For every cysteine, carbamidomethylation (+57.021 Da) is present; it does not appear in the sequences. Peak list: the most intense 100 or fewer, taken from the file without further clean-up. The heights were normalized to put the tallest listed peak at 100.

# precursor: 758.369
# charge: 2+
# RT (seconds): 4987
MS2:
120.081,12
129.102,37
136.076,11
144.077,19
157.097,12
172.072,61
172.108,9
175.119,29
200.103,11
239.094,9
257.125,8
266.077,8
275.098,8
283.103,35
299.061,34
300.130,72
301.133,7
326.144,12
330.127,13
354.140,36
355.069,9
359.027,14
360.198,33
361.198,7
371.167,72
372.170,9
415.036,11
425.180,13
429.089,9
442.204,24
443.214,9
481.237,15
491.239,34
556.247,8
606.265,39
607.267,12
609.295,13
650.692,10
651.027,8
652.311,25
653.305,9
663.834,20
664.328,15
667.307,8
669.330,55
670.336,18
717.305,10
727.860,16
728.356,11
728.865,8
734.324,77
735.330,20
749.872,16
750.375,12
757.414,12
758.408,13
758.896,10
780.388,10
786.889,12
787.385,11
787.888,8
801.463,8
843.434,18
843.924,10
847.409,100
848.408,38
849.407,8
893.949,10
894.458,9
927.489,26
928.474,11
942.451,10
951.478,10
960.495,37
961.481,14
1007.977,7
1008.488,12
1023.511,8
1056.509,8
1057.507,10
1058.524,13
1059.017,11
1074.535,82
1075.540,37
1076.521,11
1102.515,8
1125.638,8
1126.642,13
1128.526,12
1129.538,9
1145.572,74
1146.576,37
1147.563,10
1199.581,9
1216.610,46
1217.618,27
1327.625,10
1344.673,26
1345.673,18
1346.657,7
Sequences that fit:
1. (carb)-QQAANLLQDMGQR (very strong, 99%)
Formula: C60H102N22O22S; Explained intensity: 64%; Cleavages seen: 11 of 12; Protein match: Cyclin-T1 (CCNT1, O60563); Position in protein: 39-51; Taxon: Homo sapiens; Order not fixed by the main ion series: G11-Q12
What each peak is: 144.077 (a(1)); 172.072 (b(1)); 172.108 (internal QA-CO); 175.119 (y(1)); 200.103 (internal QA); 257.125 (internal AAN); 283.103 (b(2)-NH3); 300.130 (b(2)); 301.133 (b(2) iso1); 354.140 (b(3)-NH3); 360.198 (y(3)); 361.198 (y(3) iso1); 371.167 (b(3)); 372.170 (b(3) iso1); 425.180 (b(4)-NH3); 442.204 (b(4)); 491.239 (y(4)); 556.247 (b(5)); 606.265 (y(5)); 607.267 (y(5) iso1); 663.834 (y(12)-H2O²⁺); 669.330 (b(6)); 670.336 (b(6) iso1); 717.305 (y(6)-NH3); 734.324 (y(6)); 735.330 (y(6) iso1); 847.409 (y(7)); 848.408 (y(7) iso1); 849.407 (y(7) iso2); 960.495 (y(8)); 1057.507 (y(9)-NH3); 1074.535 (y(9)); 1075.540 (y(9) iso1); 1145.572 (y(10)); 1146.576 (y(10) iso1); 1199.581 (y(11)-NH3); 1216.610 (y(11)); 1217.618 (y(11) iso1); 1344.673 (y(12)); 1345.673 (y(12) iso1)

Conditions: The origin of the sample is Homo sapiens. Sample conditions: strain: U2OS; treatment: hydroxyurea; time: 24 h; extract: His10-SUMO-2 conjugate purification (denaturing). Protease: trypsin. Which fragmentation method? HCD.